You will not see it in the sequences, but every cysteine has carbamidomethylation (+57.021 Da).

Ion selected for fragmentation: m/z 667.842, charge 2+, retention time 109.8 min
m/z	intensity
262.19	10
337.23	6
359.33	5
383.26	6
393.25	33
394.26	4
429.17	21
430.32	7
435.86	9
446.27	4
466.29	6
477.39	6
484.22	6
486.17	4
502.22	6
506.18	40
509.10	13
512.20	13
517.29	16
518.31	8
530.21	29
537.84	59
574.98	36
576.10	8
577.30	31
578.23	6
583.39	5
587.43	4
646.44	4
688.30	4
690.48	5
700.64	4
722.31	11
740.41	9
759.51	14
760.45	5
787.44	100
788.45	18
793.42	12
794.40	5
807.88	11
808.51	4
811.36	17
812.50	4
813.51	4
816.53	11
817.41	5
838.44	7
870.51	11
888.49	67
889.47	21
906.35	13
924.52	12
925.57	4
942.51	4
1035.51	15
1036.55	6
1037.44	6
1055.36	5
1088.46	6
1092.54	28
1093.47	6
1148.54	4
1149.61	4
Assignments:
* 262.19 = y2 +DK
* 393.25 = y3 +M
* 506.18 = y4 +L
* 577.30 = y5 +A
* 690.48 = y6 +L
* 787.44 = y7 +P
* 888.49 = y8 +T
* 1035.51 = y9 +M(+15.99)
* 1092.54 = y10 +G
* 942.51 = b9
* 870.51 = y8-H2O
* 435.86 = y8-H2O^2
* 537.84 = y10-H2O^2
* 429.17 = b4-H2O
* 530.21 = b5-H2O
* 740.41 = b7-H2O
* 811.36 = b8-H2O
* 924.52 = b9-H2O
* 430.32 = b4-H2O M+1
* 578.23 = y5 M+1
* 788.45 = y7 M+1
* 812.50 = b8-H2O M+1
* 889.47 = y8 M+1
* 925.57 = b9-H2O M+1
* 1036.55 = y9 M+1
* 1093.47 = y10 M+1
Possible identities:
#1 EIGM(+15.99)TPLALMDK (prob. 0.99)
Mods: oxidation on M4 | Share of listed intensity explained: 66% | Backbone bonds with an ion: 9 of 11 | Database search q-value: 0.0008 | Protein: Translation initiation factor IF-2 (infB, Q6MMS6) | Position in protein: 12-23 | Order not shown by the fragments: E1-I2, D11-K12

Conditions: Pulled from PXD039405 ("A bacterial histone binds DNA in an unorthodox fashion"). Experimental condition: organism: Bdellovibrio bacteriovorus; material: cells; extract: sucrose gradient top fraction (soluble cytosolic proteins); method: LTQ Orbitrap Velos, CID, 120 min stepped gradient. The protease here was trypsin. The spectra were recorded with CID fragmentation. Fragments were measured at unit resolution, so match them within 0.5 m/z.